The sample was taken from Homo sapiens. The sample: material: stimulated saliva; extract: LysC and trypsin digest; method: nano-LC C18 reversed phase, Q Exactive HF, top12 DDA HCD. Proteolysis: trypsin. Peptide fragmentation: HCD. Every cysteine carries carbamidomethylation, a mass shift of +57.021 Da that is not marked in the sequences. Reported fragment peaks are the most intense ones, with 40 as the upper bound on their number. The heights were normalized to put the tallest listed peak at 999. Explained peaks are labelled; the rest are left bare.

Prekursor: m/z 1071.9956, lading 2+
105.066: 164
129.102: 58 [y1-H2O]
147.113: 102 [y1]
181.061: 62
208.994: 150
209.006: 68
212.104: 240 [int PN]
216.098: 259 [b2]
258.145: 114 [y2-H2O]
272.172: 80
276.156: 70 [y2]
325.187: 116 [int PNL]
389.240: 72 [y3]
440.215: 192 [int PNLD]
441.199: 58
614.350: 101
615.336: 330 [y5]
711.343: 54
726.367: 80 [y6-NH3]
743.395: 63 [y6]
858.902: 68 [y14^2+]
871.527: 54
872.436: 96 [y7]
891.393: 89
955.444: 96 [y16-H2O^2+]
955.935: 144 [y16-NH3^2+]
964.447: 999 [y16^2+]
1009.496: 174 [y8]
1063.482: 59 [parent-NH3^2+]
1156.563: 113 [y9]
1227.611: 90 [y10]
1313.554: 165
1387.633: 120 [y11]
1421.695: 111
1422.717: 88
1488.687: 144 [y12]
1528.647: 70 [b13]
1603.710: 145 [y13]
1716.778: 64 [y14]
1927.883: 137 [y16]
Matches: {"SQPNLDTCAFHEQPELQ[+0.9840]K": "almost certain, 99%"}
PTMs: deamidation on Q17
Monoisotopic mass: 2141.9688 Da
Mass error: +3.7 ppm
Bonds covered: 14 of 17
Precursor neutral mass: 2141.977 Da